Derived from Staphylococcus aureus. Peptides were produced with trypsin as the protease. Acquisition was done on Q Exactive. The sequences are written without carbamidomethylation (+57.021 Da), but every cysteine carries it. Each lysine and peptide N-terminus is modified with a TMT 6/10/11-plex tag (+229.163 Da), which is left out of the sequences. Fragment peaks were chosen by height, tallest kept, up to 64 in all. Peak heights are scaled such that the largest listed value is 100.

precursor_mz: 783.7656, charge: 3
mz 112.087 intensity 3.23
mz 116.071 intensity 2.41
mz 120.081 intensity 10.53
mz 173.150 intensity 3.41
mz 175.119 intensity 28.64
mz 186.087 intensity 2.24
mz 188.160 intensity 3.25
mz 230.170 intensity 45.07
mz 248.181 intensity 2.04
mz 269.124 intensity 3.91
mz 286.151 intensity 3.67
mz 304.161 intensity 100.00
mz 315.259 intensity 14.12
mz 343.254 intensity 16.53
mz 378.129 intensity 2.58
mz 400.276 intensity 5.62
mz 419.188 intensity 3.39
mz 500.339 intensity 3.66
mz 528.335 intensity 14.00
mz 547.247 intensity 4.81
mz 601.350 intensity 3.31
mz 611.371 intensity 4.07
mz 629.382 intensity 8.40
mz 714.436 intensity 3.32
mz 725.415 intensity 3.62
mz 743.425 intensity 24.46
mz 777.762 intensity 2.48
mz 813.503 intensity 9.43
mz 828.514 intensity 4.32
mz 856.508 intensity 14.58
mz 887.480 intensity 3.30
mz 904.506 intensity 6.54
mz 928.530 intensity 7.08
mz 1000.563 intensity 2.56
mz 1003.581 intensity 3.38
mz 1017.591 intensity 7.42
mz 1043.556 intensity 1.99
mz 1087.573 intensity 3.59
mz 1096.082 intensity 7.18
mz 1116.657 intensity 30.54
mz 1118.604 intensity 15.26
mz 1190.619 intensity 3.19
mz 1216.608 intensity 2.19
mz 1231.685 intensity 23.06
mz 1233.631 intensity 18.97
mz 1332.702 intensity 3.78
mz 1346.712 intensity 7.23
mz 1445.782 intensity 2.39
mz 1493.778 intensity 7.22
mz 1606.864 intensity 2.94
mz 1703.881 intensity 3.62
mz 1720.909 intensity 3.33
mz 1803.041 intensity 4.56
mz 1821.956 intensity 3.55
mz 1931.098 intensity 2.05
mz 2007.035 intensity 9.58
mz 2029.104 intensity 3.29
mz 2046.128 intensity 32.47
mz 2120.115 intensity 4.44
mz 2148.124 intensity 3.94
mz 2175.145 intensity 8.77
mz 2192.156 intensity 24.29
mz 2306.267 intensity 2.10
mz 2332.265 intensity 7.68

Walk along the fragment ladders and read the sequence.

A neutral mass of 2348.275 Da follows from the precursor at m/z 783.7656 with charge 3+.

Start at 19.018 (water plus a proton) and follow the y series from the C-terminus:
y1 175.119: +156.101 = R
y2 304.161: +129.042 = E
y3 419.188: +115.027 = D
y4 547.247: +128.059 = Q
y5 904.506: +357.259 = K(+229.16)
y6 1017.591: +113.085 = L/I
y7 1116.657: +99.066 = V
y8 1231.685: +115.028 = D
y9 1346.712: +115.027 = D
y10 1493.778: +147.066 = F
y11 1606.864: +113.086 = L/I
y12 1720.909: +114.045 = N
y13 1821.956: +101.047 = T
y15 2007.035: +185.079 = possibly A + N, or G + Q
Going from the last y ion to the whole peptide (MH+): 342.25 = L/I with the terminal +229.16

b-ion ladder, read starting at the N-terminus, from a single proton (1.007):
b1 343.254: +342.247 = L/I with the terminal +229.16
b2 400.276: +57.022 = G
b3 528.335: +128.059 = Q
b4 629.382: +101.047 = T
b5 743.425: +114.043 = N
b6 856.508: +113.083 = L/I
b7 1003.581: +147.073 = F
b8 1118.604: +115.023 = D
b9 1233.631: +115.027 = D
b10 1332.702: +99.071 = V
b11 1445.782: +113.080 = L/I
b12 1803.041: +357.259 = K(+229.16)
b13 1931.098: +128.057 = Q
b14 2046.128: +115.030 = D
MH+ - H2O - last b ion: 285.14 = possibly E + R, or V + W

Peptide: IGQTNLFDDVLKQDER | calculated mass: 2348.274 Da. Caveat: nothing in these steps tells L from I.

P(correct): 0.99
Fragment ions: 112.087 [immonium R-17], 120.081 [immonium F], 175.119 [y1], 186.087 [GQ internal], 230.170 [cleaved tag], 286.151 [y2-18], 304.161 [y2], 315.259 [a1], 343.254 [b1], 378.129 [FDD internal], 400.276 [b2], 419.188 [y3], 500.339 [a3], 528.335 [b3], 547.247 [y4], 601.350 [KQD internal], 611.371 [b4-18], 629.382 [b4], 714.436 [LKQD internal], 725.415 [b5-18], 743.425 [b5], 777.762 [precursor-18^3+], 828.514 [a6], 856.508 [b6], 887.480 [y5-17], 904.506 [y5], 1000.563 [y6-17], 1003.581 [b7], 1017.591 [y6], 1116.657 [y7], 1118.604 [b8], 1216.608 [b9-17], 1231.685 [y8], 1233.631 [b9], 1332.702 [b10], 1346.712 [y9], 1445.782 [b11], 1493.778 [y10], 1606.864 [y11], 1703.881 [y12-17], 1720.909 [y12], 1803.041 [b12], 1821.956 [y13], 1931.098 [b13], 2007.035 [y15], 2029.104 [b14-17], 2046.128 [b14]